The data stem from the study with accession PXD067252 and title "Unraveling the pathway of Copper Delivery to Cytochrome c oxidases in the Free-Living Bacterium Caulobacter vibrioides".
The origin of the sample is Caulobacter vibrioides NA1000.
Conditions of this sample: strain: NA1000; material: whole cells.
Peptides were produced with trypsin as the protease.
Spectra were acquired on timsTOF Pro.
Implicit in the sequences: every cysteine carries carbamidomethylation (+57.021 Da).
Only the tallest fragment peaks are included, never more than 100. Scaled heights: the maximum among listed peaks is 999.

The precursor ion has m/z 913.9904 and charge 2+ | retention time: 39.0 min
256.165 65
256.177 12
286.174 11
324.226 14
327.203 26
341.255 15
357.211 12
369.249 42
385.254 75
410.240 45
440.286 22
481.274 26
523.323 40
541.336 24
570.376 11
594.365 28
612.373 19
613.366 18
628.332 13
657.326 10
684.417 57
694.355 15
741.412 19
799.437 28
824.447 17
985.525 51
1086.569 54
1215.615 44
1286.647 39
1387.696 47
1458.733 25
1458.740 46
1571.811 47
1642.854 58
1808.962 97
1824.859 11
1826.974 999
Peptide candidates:
1) LAALATAETWDNGKPIR: 99%
Molecular formula: C81H131N23O25
Precursor error: -1.3 ppm
Share of listed intensity explained: 87%
Cleavages seen: 12 of 16
Protein: Aldehyde dehydrogenase (CCNA_03695, A0A0H3CCV8)
Protein positions: 95-111
Species: Caulobacter vibrioides
Observed mass: 1825.966 Da
Ion assignments: 256.165 b3; 286.174 LAT internal; 327.203 AALA internal; 341.255 a4; 357.211 ALAT internal; 369.249 b4; 385.254 y3; 440.286 b5; 523.323 b6-18; 541.336 b6; 570.376 y5; 594.365 b7-18; 612.373 b7; 684.417 y6; 694.355 y12^2; 741.412 b8; 799.437 y7; 824.447 b9-18; 985.525 y8; 1086.569 y9; 1215.615 y10; 1286.647 y11; 1387.696 y12; 1458.733 y13; 1571.811 y14; 1642.854 y15; 1826.974 p